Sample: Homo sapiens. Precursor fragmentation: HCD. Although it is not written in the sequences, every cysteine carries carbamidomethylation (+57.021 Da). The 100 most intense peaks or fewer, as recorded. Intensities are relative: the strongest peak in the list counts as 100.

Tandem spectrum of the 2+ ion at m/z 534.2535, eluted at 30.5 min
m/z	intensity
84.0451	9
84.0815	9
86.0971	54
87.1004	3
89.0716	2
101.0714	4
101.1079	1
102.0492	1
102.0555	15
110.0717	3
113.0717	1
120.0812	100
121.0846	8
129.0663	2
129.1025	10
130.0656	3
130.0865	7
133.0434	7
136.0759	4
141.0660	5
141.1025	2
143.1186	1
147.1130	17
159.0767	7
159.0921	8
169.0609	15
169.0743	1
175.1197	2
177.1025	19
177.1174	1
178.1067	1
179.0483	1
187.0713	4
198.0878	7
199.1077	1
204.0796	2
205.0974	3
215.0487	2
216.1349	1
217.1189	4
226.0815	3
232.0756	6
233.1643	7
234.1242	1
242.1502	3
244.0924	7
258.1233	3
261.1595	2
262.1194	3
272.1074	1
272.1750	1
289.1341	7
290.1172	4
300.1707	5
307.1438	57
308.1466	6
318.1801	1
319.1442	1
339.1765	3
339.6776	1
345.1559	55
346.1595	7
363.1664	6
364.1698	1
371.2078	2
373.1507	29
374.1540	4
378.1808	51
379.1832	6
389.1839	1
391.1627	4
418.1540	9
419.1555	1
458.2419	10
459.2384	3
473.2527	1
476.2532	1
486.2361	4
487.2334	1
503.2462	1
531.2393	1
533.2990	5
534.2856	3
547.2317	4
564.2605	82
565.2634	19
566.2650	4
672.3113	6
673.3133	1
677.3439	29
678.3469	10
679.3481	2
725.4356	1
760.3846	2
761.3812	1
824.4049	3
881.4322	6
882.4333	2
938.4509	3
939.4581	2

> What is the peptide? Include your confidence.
{"EGGFIWACK": "99%"}

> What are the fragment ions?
{"120.0812": "imm F", "564.2605": "y4", "307.1438": "y2", "86.0971": "imm L/I", "378.1808": "y3", "373.1507": "b4-H2O", "677.3439": "y5", "177.1025": "internal-GF-CO", "565.2634": "y4 13C", "147.1130": "y1", "102.0555": "a1", "169.0609": "b2-H2O", "129.1025": "y1-H2O", "678.3469": "y5 13C", "84.0451": "imm E-H2O", "84.0815": "imm K-NH3", "418.1540": "internal-WAC", "159.0921": "imm W", "121.0846": "imm F 13C", "130.0865": "y1-NH3", "233.1643": "internal-FI-CO", "133.0434": "imm C(cam)", "244.0924": "b3", "159.0767": "a2", "289.1341": "y2-H2O", "881.4322": "y7", "379.1832": "y3 13C", "308.1466": "y2 13C", "672.3113": "b6-H2O", "363.1664": "a4", "232.0756": "internal-AC", "300.1707": "internal-IW", "486.2361": "b5-H2O", "391.1627": "b4", "374.1540": "b4-H2O 13C", "547.2317": "y4-NH3", "566.2650": "y4 13C2", "187.0713": "b2", "290.1172": "y2-NH3", "824.4049": "y6", "339.1765": "y5^2+", "205.0974": "internal-GF", "262.1194": "internal-GGF", "938.4509": "y8", "258.1233": "internal-WA", "87.1004": "imm L/I 13C", "226.0815": "b3-H2O", "882.4333": "y7 13C", "939.4581": "y8 13C", "204.0796": "internal-AC-CO", "371.2078": "internal-IWA", "679.3481": "y5 13C2", "261.1595": "internal-FI", "673.3133": "b6-H2O 13C", "272.1750": "internal-IW-CO", "318.1801": "internal-GFI", "531.2393": "internal-IWAC", "419.1555": "internal-WAC 13C", "178.1067": "internal-GF-CO 13C", "364.1698": "a4 13C", "339.6776": "y5^2+ 13C", "101.1079": "imm K"}

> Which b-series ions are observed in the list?
b2, b3 and b4.

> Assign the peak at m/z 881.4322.
It is y7 at m/z 881.4322: the last 7 residues (GFIWACK), charge 1+.

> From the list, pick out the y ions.
y1, y2, y3, y4, y5, y6, y7 and y8.